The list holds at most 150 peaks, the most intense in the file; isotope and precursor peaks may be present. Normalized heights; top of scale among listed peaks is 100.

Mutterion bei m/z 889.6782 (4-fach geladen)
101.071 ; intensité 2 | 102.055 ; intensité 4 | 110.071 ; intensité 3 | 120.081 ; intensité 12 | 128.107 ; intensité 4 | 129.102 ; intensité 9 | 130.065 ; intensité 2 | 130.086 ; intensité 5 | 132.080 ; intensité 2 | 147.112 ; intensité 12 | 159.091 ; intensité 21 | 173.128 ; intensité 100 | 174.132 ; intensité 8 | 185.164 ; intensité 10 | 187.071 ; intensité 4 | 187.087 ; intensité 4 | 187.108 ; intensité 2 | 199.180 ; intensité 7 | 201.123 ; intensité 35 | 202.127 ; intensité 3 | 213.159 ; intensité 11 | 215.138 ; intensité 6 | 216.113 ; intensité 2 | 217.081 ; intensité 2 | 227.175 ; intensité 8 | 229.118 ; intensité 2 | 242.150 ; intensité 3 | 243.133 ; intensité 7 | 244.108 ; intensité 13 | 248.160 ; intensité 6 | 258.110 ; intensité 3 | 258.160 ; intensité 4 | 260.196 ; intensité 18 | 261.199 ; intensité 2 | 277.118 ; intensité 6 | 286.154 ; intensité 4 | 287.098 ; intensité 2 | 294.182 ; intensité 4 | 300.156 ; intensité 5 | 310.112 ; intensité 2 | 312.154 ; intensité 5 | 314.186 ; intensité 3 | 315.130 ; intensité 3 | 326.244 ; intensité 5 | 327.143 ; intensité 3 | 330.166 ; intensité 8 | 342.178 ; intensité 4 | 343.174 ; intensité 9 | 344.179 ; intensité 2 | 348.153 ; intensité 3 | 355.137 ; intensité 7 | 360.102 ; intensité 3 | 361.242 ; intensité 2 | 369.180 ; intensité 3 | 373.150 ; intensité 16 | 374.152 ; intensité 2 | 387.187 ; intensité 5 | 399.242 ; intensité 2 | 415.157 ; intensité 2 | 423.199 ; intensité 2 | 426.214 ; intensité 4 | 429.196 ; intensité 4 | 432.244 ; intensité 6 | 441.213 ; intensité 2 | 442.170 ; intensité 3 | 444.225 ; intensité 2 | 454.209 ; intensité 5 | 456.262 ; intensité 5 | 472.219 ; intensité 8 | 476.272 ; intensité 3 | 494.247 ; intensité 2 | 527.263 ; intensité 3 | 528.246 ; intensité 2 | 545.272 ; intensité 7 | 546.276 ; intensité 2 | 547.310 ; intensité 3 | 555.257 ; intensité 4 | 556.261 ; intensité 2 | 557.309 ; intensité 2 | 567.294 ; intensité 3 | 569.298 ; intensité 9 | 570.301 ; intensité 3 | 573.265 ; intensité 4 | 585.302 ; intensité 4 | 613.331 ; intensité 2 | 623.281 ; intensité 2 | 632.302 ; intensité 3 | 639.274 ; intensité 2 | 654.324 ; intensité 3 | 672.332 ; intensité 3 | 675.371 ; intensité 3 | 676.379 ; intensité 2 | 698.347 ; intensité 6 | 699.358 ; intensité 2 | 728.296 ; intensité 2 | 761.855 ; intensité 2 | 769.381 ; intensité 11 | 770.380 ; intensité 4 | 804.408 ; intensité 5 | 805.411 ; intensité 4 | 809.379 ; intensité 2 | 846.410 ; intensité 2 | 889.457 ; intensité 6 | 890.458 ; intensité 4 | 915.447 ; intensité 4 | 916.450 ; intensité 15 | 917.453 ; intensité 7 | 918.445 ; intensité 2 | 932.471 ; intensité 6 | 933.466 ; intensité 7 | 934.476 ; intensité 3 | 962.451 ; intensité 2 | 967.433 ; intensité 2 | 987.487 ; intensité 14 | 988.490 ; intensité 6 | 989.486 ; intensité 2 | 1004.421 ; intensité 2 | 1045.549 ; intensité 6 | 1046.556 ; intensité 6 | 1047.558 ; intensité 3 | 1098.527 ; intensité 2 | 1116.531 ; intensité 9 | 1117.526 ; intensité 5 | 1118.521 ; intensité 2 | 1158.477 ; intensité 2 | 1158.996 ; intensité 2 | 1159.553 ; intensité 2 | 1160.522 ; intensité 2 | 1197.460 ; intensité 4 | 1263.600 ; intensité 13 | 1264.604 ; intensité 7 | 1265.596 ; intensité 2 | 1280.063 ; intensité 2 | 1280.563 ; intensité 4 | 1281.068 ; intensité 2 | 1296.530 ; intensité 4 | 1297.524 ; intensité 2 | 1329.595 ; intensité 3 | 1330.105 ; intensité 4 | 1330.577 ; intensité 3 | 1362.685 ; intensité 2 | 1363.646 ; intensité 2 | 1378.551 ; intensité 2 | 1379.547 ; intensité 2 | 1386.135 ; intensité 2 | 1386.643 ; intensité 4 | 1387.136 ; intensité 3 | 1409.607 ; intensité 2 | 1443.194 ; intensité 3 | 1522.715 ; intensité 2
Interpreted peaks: 173.128 -> a2 | 201.123 -> b2 | 159.091 -> immonium W | 260.196 -> y2 | 373.150 -> internal EGW | 916.450 -> y8 | 987.487 -> y9 | 244.108 -> internal GW | 1263.600 -> y11 | 147.112 -> y1 | 120.081 -> immonium F | 213.159 -> internal VI | 769.381 -> y7 | 185.164 -> internal VI-28 | 1116.531 -> y10 | 569.298 -> y5 | 343.174 -> internal GWV | 129.102 -> y1-18 | 472.219 -> internal EGWV | 330.166 -> b3 | 174.132 -> a2 isotope | 227.175 -> internal II | 545.272 -> a5 | 1264.604 -> y11 isotope | 917.453 -> y8 isotope | 199.180 -> internal II-28 | 243.133 -> internal IE | 355.137 -> internal EGW-18 | 432.244 -> y4 | 698.347 -> y6 | 215.138 -> internal IE-28 | 277.118 -> internal FE | 988.490 -> y9 isotope | 1117.526 -> y10 isotope | 130.086 -> y1-17 | 326.244 -> internal VII | 387.187 -> b4 | 456.262 -> internal GWVI | 312.154 -> b3-18 | 300.156 -> internal IEG | 555.257 -> b5-18 | 770.380 -> y7 isotope | 1386.643 -> y25^2 isotope | 1330.105 -> y24^2 isotope | 102.055 -> immonium E | 258.160 -> internal WV-28 | 286.154 -> internal WV | 1280.563 -> y23^2 isotope | 187.071 -> internal EG | 573.265 -> b5 | 348.153 -> internal FEA | 202.127 -> b2 isotope | 1387.136 -> y25^2 2nd isotope | 654.324 -> b6-18 | 570.301 -> y5 isotope | 632.302 -> y11^2 | 110.071 -> immonium H | 1329.595 -> y24^2 | 672.332 -> b6 | 360.102 -> internal EDD | 258.110 -> internal QE | 310.112 -> internal HGD | 1386.135 -> y25^2 | 374.152 -> internal EGW isotope | 229.118 -> internal DI | 1281.068 -> y23^2 2nd isotope | 1280.063 -> y23^2 | 546.276 -> a5 isotope | 1118.521 -> y10 2nd isotope | 556.261 -> b5-18 isotope | 344.179 -> internal GWV isotope | 101.071 -> immonium Q | 261.199 -> y2 isotope | 423.199 -> internal GVHE | 216.113 -> internal GW-28 | 989.486 -> y9 2nd isotope | 1098.527 -> y10-18 | 187.108 -> internal VS | 494.247 -> y9^2
What it could be:
* SIEGWVIIVSGVHEEAQEDDVFEAFAEHGDIK (prob. 99%)
Modifications: none; Calculated mass: 3554.6842 Da; Precursor error: -0.1 ppm; Intensity explained: 73%; Bonds covered: 18 of 31; Measured neutral mass: 3554.684 Da

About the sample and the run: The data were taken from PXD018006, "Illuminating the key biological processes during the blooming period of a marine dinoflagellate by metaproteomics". Taxon: Prorocentrum donghaiense. Sample details: material: cells (field phytoplankton); setting: coastal sea, dinoflagellate bloom area; extract: tryptic peptides, high-pH reversed-phase fraction. The digestion used trypsin. Acquisition: HCD on Q Exactive HF.